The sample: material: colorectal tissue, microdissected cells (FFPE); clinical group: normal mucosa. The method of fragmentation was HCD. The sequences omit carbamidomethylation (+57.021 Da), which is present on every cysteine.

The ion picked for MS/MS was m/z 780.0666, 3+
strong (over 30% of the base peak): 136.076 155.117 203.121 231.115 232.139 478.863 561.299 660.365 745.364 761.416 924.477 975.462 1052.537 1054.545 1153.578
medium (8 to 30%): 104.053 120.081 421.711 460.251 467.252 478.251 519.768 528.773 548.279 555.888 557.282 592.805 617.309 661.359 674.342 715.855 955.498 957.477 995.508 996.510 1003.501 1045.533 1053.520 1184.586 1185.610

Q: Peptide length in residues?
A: 22 residues.

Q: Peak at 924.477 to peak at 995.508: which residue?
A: The peaks are 71.031 apart, matching alanine (A) with residue mass 71.037.

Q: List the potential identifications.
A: VMPPHIGDQPLTGAYTVTLDGR [99%]

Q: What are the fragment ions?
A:
104.053	imm(M)
136.076	imm(Y)
203.121	a2
231.115	b2
232.139	y2
460.251	y4
561.299	y5
660.365	y6
761.416	y7
924.477	y8
957.477	y18++
975.462	b9
995.508	y9
996.510	b19++
1045.533	b20-NH3++
1052.537	y10
1054.545	y20++
1153.578	y11
1185.610	b11

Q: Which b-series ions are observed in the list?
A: b2, b9, b11 and b19.

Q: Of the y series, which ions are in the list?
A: y2, y4, y5, y6, y7, y8, y9, y10, y11, y18 and y20.